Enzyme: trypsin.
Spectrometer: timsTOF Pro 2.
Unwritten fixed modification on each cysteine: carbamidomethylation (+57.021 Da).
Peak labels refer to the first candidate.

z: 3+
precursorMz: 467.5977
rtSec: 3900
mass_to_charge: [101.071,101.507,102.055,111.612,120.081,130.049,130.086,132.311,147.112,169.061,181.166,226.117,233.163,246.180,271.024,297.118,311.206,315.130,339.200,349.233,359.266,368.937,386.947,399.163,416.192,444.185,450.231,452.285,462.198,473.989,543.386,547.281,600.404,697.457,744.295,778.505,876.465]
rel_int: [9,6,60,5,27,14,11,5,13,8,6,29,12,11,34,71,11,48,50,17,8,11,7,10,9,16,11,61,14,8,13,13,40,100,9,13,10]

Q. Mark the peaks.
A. 147.11 [y1 +K] | 246.18 [y2 +V] | 359.27 [y3 +I] | 543.39 [y5 +AL] | 600.40 [y6 +G] | 697.46 [y7 +P] | 349.23 [y7²⁺] | 315.13 [b3 +EGQ] | 462.20 [b4 +F] | 130.09 [y1-NH3] | 169.06 [b2-H2O] | 297.12 [b3-H2O] | 444.19 [b4-H2O] | 102.06 [a1] | 226.12 [PGA internal] | 339.20 [PGAL internal] | 452.29 [PGALI internal] | 101.07 [immonium Q] | 120.08 [immonium F]

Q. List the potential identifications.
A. EGQFIEPGALIVK (prob. 99%)